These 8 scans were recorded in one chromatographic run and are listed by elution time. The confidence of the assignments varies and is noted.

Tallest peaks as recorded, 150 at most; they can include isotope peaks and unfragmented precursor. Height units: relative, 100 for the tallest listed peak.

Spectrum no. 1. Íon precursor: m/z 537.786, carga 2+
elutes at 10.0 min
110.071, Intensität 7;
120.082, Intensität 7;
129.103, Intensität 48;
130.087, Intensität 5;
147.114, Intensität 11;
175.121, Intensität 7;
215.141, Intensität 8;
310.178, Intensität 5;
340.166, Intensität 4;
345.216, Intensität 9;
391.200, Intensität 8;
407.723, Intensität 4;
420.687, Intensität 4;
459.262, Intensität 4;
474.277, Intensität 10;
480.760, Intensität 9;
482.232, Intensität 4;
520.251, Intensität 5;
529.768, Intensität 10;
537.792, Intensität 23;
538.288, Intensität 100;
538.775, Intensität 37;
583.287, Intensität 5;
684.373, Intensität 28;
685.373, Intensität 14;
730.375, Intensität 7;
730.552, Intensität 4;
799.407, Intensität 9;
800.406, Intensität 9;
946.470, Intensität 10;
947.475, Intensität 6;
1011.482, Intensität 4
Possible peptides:
1. KFDPQNPTK 0.99
Cleavages seen: 6 of 8 | Residues whose order the peaks leave open: P4-Q5, P7-T8
Identified fragments: 129.103 y1-H2O; 684.373 y6; 685.373 y6 isotope; 147.114 y1; 946.470 y8; 799.407 y7; 345.216 y3; 800.406 y7 isotope; 391.200 b3; 120.082 imm F; 947.475 y8 isotope; 130.087 y1-NH3; 340.166 int. PQN; 459.262 y4

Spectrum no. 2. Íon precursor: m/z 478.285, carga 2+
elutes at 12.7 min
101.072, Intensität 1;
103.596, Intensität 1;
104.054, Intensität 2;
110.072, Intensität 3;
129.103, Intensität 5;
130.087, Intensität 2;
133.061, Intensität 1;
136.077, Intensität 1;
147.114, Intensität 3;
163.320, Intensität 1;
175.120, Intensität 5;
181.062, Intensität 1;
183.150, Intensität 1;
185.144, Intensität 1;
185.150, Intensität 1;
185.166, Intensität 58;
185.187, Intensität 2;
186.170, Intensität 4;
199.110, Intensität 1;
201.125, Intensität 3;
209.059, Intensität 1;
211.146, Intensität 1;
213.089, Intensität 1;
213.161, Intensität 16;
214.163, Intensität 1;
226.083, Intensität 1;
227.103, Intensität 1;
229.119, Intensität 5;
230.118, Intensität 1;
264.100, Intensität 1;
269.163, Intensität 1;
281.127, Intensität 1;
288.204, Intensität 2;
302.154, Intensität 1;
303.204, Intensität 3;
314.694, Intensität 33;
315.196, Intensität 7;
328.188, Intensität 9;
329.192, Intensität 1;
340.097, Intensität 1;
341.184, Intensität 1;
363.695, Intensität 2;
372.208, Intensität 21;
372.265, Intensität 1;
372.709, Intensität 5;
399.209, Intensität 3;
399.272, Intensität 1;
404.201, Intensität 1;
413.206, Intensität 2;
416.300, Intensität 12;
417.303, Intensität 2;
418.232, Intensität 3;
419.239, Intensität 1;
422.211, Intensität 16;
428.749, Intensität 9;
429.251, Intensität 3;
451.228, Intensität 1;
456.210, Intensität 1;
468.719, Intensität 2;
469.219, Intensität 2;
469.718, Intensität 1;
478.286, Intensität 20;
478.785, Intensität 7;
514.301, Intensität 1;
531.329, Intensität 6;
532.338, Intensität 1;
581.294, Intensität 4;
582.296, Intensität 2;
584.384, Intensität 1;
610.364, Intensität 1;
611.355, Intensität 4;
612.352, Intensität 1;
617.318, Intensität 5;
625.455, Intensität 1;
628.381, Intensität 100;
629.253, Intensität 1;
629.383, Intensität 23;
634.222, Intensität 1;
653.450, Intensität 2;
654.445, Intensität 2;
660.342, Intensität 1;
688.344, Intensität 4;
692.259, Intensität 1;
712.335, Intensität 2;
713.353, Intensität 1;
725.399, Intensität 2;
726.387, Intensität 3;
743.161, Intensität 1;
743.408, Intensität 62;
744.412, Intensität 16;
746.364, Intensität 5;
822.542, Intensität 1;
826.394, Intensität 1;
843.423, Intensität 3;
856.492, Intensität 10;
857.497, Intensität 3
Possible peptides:
1. VIDPDKIR 0.99
Cleavages seen: 7 of 7 | Residues whose order the peaks leave open: none
Identified fragments: 628.381 y5; 743.408 y6; 185.166 a2; 314.694 y5++; 629.383 y5 isotope; 372.208 y6++; 478.286 parent++; 744.412 y6 isotope; 213.161 b2; 416.300 y3; 856.492 y7; 328.188 b3; 428.749 y7++; 315.196 y5++ isotope; 478.785 parent++ isotope; 531.329 y4; 175.120 y1; 372.709 y6++ isotope; 229.119 int. ID; 186.170 a2 isotope; 611.355 y5-NH3; 429.251 y7++ isotope; 726.387 y6-NH3; 201.125 int. ID-CO; 857.497 y7 isotope; 417.303 y3 isotope; 288.204 y2; 725.399 y6-H2O; 363.695 y6-NH3++; 213.089 int. DP; 214.163 b2 isotope; 514.301 y4-NH3; 329.192 b3 isotope; 341.184 int. PDK; 456.210 int. DPDK; 610.364 y5-H2O; 399.272 y3-NH3

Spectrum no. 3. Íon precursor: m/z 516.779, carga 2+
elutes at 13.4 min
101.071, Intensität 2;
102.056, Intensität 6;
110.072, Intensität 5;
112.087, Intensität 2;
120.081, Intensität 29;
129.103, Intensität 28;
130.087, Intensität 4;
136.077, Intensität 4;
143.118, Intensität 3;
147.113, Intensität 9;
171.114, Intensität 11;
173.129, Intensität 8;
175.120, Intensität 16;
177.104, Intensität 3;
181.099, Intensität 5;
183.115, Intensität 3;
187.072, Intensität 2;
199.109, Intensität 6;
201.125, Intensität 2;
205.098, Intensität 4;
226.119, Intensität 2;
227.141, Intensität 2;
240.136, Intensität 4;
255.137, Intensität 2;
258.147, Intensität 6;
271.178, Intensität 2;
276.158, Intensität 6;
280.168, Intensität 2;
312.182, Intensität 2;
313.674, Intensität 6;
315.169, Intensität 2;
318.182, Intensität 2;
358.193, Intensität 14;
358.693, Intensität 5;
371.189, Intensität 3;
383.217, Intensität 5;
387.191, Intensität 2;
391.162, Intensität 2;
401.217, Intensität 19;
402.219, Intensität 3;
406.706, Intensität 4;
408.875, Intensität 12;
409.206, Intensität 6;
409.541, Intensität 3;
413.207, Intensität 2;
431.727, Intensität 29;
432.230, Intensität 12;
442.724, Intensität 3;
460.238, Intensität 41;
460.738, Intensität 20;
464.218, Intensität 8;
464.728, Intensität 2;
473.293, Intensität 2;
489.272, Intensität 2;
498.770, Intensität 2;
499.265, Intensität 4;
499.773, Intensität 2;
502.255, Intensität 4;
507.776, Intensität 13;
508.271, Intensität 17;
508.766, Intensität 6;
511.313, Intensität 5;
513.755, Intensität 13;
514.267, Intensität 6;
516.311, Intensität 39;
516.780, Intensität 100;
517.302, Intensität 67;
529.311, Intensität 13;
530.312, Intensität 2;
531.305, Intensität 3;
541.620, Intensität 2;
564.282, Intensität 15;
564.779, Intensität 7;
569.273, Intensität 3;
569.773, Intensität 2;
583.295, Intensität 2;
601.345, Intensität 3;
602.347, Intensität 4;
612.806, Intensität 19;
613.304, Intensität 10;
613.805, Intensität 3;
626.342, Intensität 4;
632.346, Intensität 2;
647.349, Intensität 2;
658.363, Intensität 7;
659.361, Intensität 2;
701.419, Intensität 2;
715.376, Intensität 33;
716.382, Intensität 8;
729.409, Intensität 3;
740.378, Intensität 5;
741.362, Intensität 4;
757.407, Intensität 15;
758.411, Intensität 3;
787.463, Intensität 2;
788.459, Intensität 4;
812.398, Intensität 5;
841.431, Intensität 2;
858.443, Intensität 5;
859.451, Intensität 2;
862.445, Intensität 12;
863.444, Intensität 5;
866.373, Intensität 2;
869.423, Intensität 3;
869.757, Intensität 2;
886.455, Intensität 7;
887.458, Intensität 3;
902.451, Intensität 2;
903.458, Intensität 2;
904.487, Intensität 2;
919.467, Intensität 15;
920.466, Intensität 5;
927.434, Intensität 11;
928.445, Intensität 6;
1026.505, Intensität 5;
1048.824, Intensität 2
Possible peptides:
1. LGFGEKPER 0.99
Cleavages seen: 6 of 8 | Residues whose order the peaks leave open: G4-E5, P7-E8
Identified fragments: 516.780 parent++; 460.238 y8++; 715.376 y6; 431.727 y7++; 120.081 imm F; 460.738 y8++ isotope; 401.217 y3; 508.271 parent-NH3++; 175.120 y1; 919.467 y8; 358.193 y6++; 507.776 parent-H2O++; 529.311 y4; 432.230 y7++ isotope; 862.445 y7; 171.114 b2; 716.382 y6 isotope; 102.056 imm E; 258.147 int. EK; 358.693 y6++ isotope; 858.443 b8; 920.466 y8 isotope; 863.444 y7 isotope; 205.098 int. GF; 240.136 int. EK-H2O; 177.104 int. GF-CO; 143.118 a2; 402.219 y3 isotope; 859.451 b8 isotope; 530.312 y4 isotope; 318.182 b3; 315.169 int. GEK; 632.346 b6; 391.162 int. GFGE; 187.072 int. GE; 112.087 imm R-NH3

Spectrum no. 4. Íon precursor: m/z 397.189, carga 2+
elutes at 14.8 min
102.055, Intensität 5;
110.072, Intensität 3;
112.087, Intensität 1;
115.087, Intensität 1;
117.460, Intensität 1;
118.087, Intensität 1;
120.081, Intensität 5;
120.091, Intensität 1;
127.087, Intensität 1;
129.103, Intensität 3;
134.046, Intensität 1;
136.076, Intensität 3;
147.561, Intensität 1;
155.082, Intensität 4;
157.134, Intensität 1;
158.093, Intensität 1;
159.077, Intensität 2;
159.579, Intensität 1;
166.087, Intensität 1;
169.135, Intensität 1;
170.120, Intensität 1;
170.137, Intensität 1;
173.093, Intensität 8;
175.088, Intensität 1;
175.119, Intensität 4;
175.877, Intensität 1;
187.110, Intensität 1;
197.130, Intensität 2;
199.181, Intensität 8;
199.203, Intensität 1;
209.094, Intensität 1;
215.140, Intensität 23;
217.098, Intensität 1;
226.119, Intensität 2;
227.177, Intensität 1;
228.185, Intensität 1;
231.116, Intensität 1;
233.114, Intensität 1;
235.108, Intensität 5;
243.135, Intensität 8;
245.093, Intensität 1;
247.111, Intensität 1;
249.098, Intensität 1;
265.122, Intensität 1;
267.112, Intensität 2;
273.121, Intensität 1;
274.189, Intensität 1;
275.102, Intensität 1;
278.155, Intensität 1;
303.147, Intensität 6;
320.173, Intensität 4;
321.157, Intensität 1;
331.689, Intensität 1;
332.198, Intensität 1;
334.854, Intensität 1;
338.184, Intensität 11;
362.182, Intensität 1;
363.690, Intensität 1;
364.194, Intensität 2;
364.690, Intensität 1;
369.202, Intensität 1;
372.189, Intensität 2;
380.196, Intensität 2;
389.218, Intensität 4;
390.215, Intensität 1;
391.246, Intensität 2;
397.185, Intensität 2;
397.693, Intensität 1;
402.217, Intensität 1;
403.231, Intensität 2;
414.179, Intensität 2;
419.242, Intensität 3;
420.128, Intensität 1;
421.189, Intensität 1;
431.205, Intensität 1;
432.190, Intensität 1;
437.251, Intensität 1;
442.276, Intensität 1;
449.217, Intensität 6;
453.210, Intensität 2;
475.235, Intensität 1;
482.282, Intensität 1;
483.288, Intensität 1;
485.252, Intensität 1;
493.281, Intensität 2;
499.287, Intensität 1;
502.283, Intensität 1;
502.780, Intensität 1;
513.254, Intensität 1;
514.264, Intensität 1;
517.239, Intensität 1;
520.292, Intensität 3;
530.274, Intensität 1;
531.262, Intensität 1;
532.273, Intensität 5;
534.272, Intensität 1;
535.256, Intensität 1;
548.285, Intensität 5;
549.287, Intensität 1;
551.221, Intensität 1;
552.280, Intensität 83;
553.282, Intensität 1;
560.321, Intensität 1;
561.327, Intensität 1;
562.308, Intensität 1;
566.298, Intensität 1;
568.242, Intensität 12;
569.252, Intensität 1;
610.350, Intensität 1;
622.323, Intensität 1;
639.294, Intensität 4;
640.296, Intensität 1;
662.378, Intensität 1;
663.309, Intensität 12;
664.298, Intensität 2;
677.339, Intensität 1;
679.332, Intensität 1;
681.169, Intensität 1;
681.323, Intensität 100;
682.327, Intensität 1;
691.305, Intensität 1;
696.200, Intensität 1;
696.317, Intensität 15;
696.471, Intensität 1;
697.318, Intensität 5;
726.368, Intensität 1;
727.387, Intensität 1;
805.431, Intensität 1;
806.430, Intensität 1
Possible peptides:
1. PGAFMDR 0.35
Identified fragments: 696.317 y6; 697.318 y6 isotope; 120.081 imm F; 175.119 y1; 639.294 y5; 155.082 b2; 397.185 parent++; 226.119 b3; 127.087 a2; 158.093 y1-NH3; 640.296 y5 isotope; 273.121 y2-NH3; 112.087 imm R-NH3; 421.189 y3

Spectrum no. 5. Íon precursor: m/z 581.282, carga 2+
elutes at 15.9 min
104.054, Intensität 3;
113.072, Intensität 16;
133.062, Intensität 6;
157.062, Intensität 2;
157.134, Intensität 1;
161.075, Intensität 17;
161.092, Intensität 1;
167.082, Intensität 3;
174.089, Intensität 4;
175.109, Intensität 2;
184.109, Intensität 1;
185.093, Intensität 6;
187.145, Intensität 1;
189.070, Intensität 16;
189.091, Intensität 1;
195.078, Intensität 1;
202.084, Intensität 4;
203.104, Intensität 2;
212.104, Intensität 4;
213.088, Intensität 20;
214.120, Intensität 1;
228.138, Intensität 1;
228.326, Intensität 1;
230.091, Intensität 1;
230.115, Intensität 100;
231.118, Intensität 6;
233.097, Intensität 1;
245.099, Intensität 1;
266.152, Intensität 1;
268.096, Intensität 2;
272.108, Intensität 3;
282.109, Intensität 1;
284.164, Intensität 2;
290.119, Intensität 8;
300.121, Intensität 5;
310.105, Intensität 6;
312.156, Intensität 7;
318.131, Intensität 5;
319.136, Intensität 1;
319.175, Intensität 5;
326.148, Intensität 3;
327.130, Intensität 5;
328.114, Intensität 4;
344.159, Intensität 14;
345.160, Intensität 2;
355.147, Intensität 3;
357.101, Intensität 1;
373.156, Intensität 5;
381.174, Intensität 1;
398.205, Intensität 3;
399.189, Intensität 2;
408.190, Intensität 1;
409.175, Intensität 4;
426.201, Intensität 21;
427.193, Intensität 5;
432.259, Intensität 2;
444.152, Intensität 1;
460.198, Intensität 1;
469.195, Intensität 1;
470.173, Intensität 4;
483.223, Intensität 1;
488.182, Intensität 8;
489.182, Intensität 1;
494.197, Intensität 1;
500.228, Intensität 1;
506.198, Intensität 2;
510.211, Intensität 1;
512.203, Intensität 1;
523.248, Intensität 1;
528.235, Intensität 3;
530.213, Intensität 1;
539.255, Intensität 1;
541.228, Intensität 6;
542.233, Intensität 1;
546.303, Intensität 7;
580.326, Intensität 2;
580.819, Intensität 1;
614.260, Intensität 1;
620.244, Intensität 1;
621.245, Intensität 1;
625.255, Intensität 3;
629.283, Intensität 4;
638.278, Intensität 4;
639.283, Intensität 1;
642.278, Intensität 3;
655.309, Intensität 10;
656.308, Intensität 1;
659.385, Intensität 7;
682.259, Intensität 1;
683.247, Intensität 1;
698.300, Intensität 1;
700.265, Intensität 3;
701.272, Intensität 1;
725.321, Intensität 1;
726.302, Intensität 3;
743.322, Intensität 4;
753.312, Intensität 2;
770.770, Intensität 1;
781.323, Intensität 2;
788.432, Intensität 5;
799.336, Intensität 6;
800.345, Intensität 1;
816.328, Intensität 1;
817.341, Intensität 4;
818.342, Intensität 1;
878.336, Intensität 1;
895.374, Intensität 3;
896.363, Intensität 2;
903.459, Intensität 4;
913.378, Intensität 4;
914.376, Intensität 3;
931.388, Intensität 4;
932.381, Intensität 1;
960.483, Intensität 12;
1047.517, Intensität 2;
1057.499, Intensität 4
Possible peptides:
1. NSGDELNIGSR 0.90
Cleavages seen: 8 of 10 | Residues whose order the peaks leave open: G9-R11
Identified fragments: 960.483 y9; 659.385 y6; 546.303 y5; 788.432 y7; 319.175 y3; 202.084 b2; 174.089 a2; 903.459 y8; 432.259 y4; 1047.517 y10

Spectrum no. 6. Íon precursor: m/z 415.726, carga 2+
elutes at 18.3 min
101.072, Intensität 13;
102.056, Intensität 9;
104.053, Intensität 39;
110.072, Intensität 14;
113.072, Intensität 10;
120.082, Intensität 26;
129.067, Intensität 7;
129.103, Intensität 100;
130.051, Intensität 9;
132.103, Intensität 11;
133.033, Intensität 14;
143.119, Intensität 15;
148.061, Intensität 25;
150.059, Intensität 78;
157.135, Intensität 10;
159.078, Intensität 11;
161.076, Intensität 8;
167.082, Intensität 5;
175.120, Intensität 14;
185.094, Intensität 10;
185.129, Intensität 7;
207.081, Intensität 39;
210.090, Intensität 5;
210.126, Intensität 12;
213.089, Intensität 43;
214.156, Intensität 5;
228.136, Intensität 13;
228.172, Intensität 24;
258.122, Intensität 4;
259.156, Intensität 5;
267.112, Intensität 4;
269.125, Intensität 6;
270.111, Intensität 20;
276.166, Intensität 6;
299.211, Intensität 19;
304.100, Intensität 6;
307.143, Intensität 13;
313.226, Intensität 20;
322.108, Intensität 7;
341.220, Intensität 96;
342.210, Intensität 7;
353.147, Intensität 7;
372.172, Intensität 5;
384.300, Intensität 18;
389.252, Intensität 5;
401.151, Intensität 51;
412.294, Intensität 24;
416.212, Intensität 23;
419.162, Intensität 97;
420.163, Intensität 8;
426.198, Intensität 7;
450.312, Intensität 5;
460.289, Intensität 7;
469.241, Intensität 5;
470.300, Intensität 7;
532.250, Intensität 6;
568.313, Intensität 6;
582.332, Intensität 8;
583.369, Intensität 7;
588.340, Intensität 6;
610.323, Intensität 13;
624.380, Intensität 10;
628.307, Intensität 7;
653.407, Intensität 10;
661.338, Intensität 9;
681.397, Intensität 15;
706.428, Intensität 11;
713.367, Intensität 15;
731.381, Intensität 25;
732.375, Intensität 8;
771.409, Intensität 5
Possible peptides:
1. VKALPDGM 0.99
Cleavages seen: 7 of 7 | Residues whose order the peaks leave open: none
Identified fragments: 419.162 y4; 150.059 y1; 401.151 y4-H2O; 104.053 imm M; 207.081 y2; 731.381 y7; 228.172 b2; 412.294 b4; 270.111 int. PDG; 313.226 int. KAL; 299.211 b3; 384.300 a4; 681.397 b7; 713.367 y7-H2O; 653.407 a7; 624.380 b6; 420.163 y4 isotope; 322.108 y3; 304.100 y3-H2O; 532.250 y5

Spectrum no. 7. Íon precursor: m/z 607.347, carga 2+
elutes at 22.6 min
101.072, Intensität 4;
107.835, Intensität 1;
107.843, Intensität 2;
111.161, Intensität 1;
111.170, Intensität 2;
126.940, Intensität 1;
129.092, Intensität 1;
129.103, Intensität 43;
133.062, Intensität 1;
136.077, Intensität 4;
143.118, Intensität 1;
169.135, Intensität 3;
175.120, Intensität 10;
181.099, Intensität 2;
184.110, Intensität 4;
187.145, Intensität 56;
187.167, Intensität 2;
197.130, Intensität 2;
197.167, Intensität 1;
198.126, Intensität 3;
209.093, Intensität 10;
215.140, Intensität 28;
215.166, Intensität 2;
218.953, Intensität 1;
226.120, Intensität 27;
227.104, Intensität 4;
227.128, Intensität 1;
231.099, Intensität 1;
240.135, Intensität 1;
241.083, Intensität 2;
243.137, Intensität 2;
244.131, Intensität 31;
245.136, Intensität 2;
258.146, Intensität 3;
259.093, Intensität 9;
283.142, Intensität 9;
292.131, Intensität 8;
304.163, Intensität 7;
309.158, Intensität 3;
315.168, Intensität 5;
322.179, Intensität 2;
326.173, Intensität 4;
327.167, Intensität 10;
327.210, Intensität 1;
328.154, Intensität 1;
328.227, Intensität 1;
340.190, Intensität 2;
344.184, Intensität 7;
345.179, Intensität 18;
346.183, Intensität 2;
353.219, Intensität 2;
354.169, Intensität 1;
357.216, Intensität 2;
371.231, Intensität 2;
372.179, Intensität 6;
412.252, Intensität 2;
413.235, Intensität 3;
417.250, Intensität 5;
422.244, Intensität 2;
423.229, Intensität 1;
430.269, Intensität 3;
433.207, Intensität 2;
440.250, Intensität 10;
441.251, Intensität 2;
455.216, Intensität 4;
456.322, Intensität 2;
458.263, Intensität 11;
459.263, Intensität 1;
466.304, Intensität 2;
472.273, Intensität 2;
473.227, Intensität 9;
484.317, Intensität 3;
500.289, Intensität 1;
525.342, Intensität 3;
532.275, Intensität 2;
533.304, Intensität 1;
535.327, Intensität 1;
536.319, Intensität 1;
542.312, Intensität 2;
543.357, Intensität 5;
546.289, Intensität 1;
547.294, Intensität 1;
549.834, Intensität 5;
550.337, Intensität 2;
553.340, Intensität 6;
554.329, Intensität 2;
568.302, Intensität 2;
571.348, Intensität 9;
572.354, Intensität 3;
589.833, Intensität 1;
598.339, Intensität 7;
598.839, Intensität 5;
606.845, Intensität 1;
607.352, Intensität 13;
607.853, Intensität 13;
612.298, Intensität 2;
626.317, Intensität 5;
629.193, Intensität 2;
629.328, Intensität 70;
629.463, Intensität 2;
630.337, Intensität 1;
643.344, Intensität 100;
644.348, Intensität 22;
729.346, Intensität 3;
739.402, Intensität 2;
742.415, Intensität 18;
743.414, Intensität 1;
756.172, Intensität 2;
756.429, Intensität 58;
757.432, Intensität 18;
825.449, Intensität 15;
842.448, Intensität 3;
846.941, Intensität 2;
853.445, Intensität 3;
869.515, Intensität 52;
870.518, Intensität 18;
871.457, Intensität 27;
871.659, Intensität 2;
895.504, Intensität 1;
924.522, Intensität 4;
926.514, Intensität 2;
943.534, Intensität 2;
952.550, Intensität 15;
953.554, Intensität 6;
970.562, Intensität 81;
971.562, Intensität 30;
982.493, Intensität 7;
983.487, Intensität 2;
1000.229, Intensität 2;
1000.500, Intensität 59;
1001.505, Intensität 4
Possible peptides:
1. DKTILPEIER 0.99
Cleavages seen: 9 of 9 | Residues whose order the peaks leave open: none
Identified fragments: 643.344 y5; 970.562 y8; 756.429 y6; 187.145 int. TI-CO; 869.515 y7; 244.131 b2; 971.562 y8 isotope; 215.140 int. TI; 226.120 b2-H2O; 644.348 y5 isotope; 345.179 b3; 757.432 y6 isotope; 870.518 y7 isotope; 952.550 y8-H2O; 458.263 b4; 175.120 y1; 327.167 b3-H2O; 440.250 b4-H2O; 571.348 b5; 598.339 parent-H2O++; 304.163 y2; 553.340 b5-H2O; 953.554 y8-H2O isotope; 372.179 int. EIE; 598.839 parent-H2O++ isotope; 417.250 y3; 626.317 y5-NH3; 549.834 y9++; 227.104 b2-NH3; 430.269 a4; 572.354 b5 isotope; 243.137 int. EI; 346.183 b3 isotope; 197.130 int. TI-H2O; 456.322 int. KTIL; 550.337 y9++ isotope; 739.402 y6-NH3; 245.136 b2 isotope; 441.251 b4-H2O isotope; 340.190 int. LPE; 322.179 y5++; 354.169 int. EIE-H2O; 328.154 b3-NH3; 546.289 y4; 459.263 b4 isotope; 328.227 int. TIL

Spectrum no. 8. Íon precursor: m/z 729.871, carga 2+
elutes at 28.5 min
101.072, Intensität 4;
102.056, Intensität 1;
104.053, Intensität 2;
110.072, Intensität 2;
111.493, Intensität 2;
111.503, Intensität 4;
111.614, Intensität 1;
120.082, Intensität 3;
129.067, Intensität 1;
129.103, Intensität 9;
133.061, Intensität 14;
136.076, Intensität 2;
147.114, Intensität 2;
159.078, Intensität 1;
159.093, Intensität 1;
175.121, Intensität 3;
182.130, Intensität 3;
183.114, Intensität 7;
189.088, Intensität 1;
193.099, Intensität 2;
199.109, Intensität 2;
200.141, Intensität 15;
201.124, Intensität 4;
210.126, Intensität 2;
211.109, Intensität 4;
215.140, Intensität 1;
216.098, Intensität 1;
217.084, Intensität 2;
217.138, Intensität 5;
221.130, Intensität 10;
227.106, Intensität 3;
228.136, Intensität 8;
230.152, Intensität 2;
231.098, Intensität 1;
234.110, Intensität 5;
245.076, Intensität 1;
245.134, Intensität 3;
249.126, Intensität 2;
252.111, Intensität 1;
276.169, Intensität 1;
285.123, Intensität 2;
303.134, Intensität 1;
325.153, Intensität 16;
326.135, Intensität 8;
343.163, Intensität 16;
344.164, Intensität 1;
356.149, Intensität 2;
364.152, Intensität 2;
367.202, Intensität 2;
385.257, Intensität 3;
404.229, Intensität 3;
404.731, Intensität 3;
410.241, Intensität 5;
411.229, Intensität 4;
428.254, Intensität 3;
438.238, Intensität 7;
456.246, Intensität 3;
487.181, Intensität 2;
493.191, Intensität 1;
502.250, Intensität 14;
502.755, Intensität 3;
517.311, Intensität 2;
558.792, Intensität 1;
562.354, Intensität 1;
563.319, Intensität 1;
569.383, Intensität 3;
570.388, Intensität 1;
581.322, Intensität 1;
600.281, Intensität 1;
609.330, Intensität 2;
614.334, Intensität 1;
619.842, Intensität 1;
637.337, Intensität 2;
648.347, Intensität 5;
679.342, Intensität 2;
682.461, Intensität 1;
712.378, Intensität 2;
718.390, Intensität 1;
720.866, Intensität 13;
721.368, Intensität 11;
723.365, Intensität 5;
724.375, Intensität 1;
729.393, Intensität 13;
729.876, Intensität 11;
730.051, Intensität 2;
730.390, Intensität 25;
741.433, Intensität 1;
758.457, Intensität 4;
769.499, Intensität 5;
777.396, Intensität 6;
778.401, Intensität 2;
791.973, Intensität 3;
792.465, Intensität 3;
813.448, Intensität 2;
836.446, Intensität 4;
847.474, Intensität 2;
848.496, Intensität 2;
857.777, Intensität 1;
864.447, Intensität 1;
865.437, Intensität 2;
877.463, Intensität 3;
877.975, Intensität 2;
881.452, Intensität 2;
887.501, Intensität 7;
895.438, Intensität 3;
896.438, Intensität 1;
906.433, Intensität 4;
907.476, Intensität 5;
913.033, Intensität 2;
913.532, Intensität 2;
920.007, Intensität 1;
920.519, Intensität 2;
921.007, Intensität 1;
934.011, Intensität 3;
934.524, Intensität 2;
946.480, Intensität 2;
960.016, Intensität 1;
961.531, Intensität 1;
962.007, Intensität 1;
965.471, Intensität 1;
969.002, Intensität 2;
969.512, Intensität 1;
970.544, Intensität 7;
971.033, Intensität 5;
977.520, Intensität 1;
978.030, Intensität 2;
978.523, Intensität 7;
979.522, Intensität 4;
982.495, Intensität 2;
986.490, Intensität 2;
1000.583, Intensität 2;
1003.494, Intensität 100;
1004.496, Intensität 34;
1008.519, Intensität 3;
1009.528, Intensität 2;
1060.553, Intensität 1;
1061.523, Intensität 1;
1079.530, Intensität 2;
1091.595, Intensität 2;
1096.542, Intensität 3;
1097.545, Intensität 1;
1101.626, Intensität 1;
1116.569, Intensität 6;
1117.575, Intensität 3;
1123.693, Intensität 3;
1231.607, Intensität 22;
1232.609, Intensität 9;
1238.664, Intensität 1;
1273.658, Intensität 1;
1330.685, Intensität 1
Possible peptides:
1. QVDIPEEMIQTR 0.99
Cleavages seen: 11 of 11 | Residues whose order the peaks leave open: none
Identified fragments: 1003.494 y8; 1004.496 y8 isotope; 1231.607 y10; 343.163 b3; 325.153 b3-H2O; 200.141 a2; 502.250 y8++; 720.866 parent-H2O++; 721.368 parent-H2O++ isotope; 1232.609 y10 isotope; 228.136 b2; 326.135 b3-NH3; 438.238 b4-H2O; 777.396 y6; 1116.569 y9; 217.138 int. MI-CO; 648.347 y5; 906.433 y7; 101.072 a1; 211.109 b2-NH3; 245.134 int. MI; 502.755 y8++ isotope; 456.246 b4; 175.121 y1; 428.254 a4; 227.106 int. PE; 1117.575 y9 isotope; 404.229 y3; 778.401 y6 isotope; 356.149 int. PEE; 210.126 b2-H2O; 104.053 imm M; 517.311 y4; 199.109 int. PE-CO; 276.169 y2; 102.056 imm E; 558.792 y9++; 344.164 b3 isotope; 1330.685 y11

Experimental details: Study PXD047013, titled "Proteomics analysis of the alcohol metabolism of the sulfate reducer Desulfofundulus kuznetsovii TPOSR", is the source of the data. The material is from Desulfofundulus sp. TPOSR. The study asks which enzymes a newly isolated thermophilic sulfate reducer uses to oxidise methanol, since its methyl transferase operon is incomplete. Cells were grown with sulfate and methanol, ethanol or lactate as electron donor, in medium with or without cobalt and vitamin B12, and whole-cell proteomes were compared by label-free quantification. Sample details: strain: TPOSR (DSM 110707); genome: GCF_011393055.1; material: cells; time: mid-exponential phase. Proteolytic enzyme: trypsin. Fragmentation was carried out by HCD, with Orbitrap Exploris 480 as the instrument.